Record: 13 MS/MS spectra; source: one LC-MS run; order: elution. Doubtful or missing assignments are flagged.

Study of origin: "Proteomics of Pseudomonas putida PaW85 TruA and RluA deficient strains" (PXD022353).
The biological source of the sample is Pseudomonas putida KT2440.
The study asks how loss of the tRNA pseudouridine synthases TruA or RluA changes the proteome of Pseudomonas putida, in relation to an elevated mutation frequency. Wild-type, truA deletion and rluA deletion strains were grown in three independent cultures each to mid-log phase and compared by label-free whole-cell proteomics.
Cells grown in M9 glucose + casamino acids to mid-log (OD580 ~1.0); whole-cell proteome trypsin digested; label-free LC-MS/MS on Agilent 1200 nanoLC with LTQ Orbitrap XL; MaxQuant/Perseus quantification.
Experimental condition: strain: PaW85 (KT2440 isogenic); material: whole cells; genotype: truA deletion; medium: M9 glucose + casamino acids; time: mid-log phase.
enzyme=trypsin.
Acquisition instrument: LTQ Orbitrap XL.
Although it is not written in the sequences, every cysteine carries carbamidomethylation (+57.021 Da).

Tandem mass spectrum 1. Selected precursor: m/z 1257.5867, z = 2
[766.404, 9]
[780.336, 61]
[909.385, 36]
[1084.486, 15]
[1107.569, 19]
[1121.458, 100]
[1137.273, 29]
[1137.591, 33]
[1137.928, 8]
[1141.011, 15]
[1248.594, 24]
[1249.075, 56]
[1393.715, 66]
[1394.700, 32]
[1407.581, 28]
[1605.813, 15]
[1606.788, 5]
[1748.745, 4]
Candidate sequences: {"RGHNEADEPN[+0.9840]GTQPLMYQQISK": 0.90}
Fragment assignments:
| m/z | ion |
|---|---|
| 1121.458 | b10 |
| 1393.715 | y12 |
| 780.336 | b7 |
| 1249.075 | parent-NH3^2+ |
| 909.385 | b8 |
| 1407.581 | b13 |
| 1248.594 | parent-H2O^2+ |
| 1107.569 | y9 |
| 1084.486 | b19^2+ |
| 1605.813 | y14 |
| 1141.011 | b20^2+ |
| 766.404 | y6 |
| 1748.745 | b16 |

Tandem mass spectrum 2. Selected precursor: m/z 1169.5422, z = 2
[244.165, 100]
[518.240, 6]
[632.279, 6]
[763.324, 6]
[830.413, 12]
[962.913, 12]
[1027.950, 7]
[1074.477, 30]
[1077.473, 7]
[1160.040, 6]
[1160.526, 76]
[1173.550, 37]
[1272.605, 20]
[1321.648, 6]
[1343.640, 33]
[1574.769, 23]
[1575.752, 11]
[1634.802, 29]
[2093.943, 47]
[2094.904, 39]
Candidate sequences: {"LAVEQGCEEGFRVVMNCNPK as its M+1 isotope": 0.85}
Fragment assignments:
| m/z | ion |
|---|---|
| 244.165 | y2 |
| 1160.526 | parent-NH3^2+ |
| 2093.943 | b18 |
| 1574.769 | b14 |
| 962.913 | y16^2+ |
| 1160.040 | parent-H2O^2+ |
| 632.279 | y5 |
| 1321.648 | y11 |
| 518.240 | y4 |
| 763.324 | y6 |

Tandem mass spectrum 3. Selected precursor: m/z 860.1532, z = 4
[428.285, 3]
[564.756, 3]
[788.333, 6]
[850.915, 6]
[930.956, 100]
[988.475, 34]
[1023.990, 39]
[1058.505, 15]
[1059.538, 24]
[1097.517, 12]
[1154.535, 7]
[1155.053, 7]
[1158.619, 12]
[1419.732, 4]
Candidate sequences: {"TVDHM[+15.9949]KEEAANFADPADRASQEEEFALELR as its M+2 isotope": 0.60}
Fragment assignments:
| m/z | ion |
|---|---|
| 930.956 | y16^2+ |
| 1023.990 | y18^2+ |
| 988.475 | y17^2+ |
| 1097.517 | y19^2+ |
| 1154.535 | y20^2+ |
| 788.333 | b14^2+ |
| 564.756 | b10^2+ |

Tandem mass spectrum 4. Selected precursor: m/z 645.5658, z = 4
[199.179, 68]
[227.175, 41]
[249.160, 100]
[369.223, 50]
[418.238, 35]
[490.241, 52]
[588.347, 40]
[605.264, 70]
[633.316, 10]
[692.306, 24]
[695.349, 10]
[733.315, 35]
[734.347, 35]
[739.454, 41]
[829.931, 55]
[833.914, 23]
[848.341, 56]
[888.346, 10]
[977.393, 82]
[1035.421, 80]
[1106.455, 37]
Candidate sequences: {"LLTGAELPEHQAEVIEDQDWER as its M+1 isotope": 0.65, "LLTADALPEHQAEVIEDQDWER as its M+1 isotope": 0.25}
More than one sequence is compatible with the scan.
Fragment assignments (best match):
| m/z | ion |
|---|---|
| 977.393 | y7 |
| 605.264 | y4 |
| 199.179 | a2 |
| 848.341 | y6 |
| 490.241 | y3 |
| 227.175 | b2 |
| 733.315 | y5 |
| 695.349 | b13^2+ |

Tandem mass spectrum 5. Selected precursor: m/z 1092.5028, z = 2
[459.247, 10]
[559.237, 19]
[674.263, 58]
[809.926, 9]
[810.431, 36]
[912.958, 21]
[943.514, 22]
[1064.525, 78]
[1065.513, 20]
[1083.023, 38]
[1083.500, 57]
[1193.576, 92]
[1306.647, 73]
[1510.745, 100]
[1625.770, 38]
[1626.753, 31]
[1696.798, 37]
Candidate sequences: {"DEDKADGFIEGSSFNLHFR": 0.90}
Fragment assignments:
| m/z | ion |
|---|---|
| 1510.745 | y13 |
| 1193.576 | y10 |
| 1064.525 | y9 |
| 1306.647 | y11 |
| 674.263 | b6 |
| 1083.500 | parent-H2O^2+ |
| 1625.770 | y14 |
| 1696.798 | y15 |
| 912.958 | y16^2+ |
| 559.237 | b5 |
| 459.247 | y3 |

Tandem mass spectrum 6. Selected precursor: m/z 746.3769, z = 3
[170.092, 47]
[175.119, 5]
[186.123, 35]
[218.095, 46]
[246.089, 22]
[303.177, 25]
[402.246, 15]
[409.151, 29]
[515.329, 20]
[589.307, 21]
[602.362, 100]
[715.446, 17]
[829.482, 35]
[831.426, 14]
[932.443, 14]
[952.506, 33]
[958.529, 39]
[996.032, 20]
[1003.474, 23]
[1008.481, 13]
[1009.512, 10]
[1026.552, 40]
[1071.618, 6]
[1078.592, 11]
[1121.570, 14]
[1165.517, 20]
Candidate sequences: {"NMYLDDKGEVIENLSLVGAR as its M+1 isotope": 0.99}
Fragment assignments:
| m/z | ion |
|---|---|
| 602.362 | y6 |
| 218.095 | a2 |
| 958.529 | y9 |
| 829.482 | y8 |
| 186.123 | int. KG |
| 409.151 | b3 |
| 303.177 | y3 |
| 246.089 | b2 |
| 996.032 | y18^2+ |
| 1165.517 | b10 |
| 515.329 | y5 |
| 715.446 | y7 |
| 402.246 | y4 |
| 1071.618 | y10 |
| 175.119 | y1 |

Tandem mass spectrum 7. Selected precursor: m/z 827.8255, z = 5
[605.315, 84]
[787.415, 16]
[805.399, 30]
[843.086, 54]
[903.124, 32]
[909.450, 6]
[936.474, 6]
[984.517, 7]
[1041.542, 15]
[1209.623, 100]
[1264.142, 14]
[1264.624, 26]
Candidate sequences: {"TPN[+0.9840]PTWTPPASIRKEHAEDGDILPTVVPAGPDNPLGPFK as its M+2 isotope": 0.30, "TPNPTWTPPASIRKEHAEDGDILPTVVPAGPDNPLGPFK as its M+3 isotope": 0.30}
Either deamidation, or the instrument picked a heavier isotope.
Fragment assignments (best match):
| m/z | ion |
|---|---|
| 1209.623 | y12 |
| 605.315 | y12^2+ |
| 1264.624 | b12 |
| 1041.542 | y10 |
| 984.517 | y9 |
| 909.450 | b25^3+ |

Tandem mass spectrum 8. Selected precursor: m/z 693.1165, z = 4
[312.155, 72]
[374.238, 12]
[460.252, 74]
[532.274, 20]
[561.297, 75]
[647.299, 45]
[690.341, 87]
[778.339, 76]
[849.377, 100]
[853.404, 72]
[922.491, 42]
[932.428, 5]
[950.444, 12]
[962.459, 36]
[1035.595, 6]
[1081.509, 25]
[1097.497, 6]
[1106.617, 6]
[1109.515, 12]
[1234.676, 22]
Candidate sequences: {"IAIMHLGWIAQIGSPVDIYETPTSR as its M+1 isotope": 0.90}
Fragment assignments:
| m/z | ion |
|---|---|
| 690.341 | y6 |
| 561.297 | y5 |
| 460.252 | y4 |
| 853.404 | y7 |
| 312.155 | int. PVD |
| 922.491 | b8 |
| 1081.509 | y9 |
| 1234.676 | b11 |
| 1106.617 | b10 |
| 1035.595 | b9 |

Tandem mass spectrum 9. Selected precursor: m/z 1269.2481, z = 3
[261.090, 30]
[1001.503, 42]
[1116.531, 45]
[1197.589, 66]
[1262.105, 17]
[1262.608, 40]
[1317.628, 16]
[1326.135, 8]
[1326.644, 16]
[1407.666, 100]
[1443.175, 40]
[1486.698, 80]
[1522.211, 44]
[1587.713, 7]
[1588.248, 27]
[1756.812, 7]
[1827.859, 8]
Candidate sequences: {"EMIEEMASAYQEPEQVIAWYYKN[+0.9840]DQQLNEVR": 0.75, "EMIEEMASAYQEPEQVIAWYYKNDQQLN[+0.9840]EVR": 0.10}
The site of the modification is ambiguous.
Fragment assignments (best match):
| m/z | ion |
|---|---|
| 1407.666 | y11 |
| 1486.698 | y24^2+ |
| 1197.589 | y19^2+ |
| 1116.531 | y9 |
| 1522.211 | y25^2+ |
| 1001.503 | y8 |
| 1443.175 | y23^2+ |
| 1262.608 | y20^2+ isotope |
| 261.090 | b2 |
| 1262.105 | y20^2+ |
| 1326.644 | y21^2+ isotope |
| 1317.628 | y21-NH3^2+ |
| 1326.135 | y21^2+ |
| 1827.859 | y14 |
| 1756.812 | y13 |

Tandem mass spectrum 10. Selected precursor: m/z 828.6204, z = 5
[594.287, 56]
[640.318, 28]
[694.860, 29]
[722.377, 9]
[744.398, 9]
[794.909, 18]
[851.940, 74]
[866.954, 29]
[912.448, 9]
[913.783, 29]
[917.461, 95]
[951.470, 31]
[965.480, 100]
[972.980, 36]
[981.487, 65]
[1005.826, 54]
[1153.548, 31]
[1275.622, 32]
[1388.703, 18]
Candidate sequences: {"GWKPGNPLDPQTTVGALVDTQQMNTVLSYIEAGHKDGAK as its M+2 isotope": 0.90}
Fragment assignments:
| m/z | ion |
|---|---|
| 965.480 | b9 |
| 917.461 | y17^2+ |
| 851.940 | y16^2+ |
| 981.487 | y18^2+ |
| 594.287 | int. PGNPLD |
| 972.980 | y18-NH3^2+ |
| 1275.622 | y12 |
| 1153.548 | y21^2+ |
| 694.860 | y13^2+ |
| 866.954 | b17^2+ |
| 640.318 | b6 |
| 794.909 | y15^2+ |
| 1388.703 | y13 |
| 912.448 | y9 |
| 744.398 | y14^2+ |

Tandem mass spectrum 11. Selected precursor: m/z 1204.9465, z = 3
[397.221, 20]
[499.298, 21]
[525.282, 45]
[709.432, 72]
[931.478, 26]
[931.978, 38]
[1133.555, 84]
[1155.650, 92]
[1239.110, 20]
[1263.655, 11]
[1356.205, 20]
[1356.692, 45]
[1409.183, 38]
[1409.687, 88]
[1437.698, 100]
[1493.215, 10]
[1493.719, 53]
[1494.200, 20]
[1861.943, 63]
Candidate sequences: {"IVPLWQGPGWNADMALPYEALDAQHQPLPVQR as its M+2 isotope": 0.60}
Fragment assignments:
| m/z | ion |
|---|---|
| 1437.698 | y26^2+ |
| 1409.687 | y25^2+ isotope |
| 1133.555 | y30^3+ |
| 709.432 | y6 |
| 1861.943 | y16 |
| 1493.719 | y27-NH3^2+ isotope |
| 525.282 | int. PLWQ |
| 931.978 | y16^2+ isotope |
| 1409.183 | y25^2+ |
| 931.478 | y16^2+ |
| 499.298 | y4 |
| 397.221 | int. PLW |
| 1239.110 | y22^2+ |
| 1493.215 | y27-NH3^2+ |

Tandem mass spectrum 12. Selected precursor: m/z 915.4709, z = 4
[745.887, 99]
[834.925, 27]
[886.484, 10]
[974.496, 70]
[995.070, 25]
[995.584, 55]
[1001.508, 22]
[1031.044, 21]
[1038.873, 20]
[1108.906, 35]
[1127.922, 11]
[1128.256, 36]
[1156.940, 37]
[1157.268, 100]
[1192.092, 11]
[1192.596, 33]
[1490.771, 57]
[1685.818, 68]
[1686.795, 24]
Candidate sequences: {"STSGPILERPGDLAAMLTNLEPHDVLFIDEIHR as its M+2 isotope": 0.55}
Fragment assignments:
| m/z | ion |
|---|---|
| 1157.268 | y31^3+ isotope |
| 745.887 | y12^2+ |
| 974.496 | y16^2+ |
| 1490.771 | y12 |
| 1156.940 | y31^3+ |
| 1128.256 | y30^3+ isotope |
| 1108.906 | y29^3+ |
| 1192.596 | b12-H2O |
| 1031.044 | y17^2+ |
| 1038.873 | y27^3+ |
| 1127.922 | y30^3+ |
| 1192.092 | b23-H2O^2+ |

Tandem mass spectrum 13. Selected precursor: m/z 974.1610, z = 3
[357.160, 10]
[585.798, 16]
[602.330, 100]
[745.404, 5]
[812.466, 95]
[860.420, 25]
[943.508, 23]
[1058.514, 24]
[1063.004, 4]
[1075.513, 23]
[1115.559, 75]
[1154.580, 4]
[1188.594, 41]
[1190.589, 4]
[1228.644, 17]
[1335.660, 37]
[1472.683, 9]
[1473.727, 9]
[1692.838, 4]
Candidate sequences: {"AGRFELAN[+0.9840]GGTLFLDEIGDMPLPMQVK": 0.85}
Fragment assignments:
| m/z | ion |
|---|---|
| 602.330 | y5 |
| 812.466 | y7 |
| 1115.559 | y10 |
| 1188.594 | b12 |
| 1335.660 | b13 |
| 860.420 | b8 |
| 943.508 | y8 |
| 1075.513 | b11 |
| 1228.644 | y11 |
| 585.798 | b12-H2O^2+ |
| 357.160 | int. PMQ |
| 745.404 | b7 |
| 1692.838 | b16 |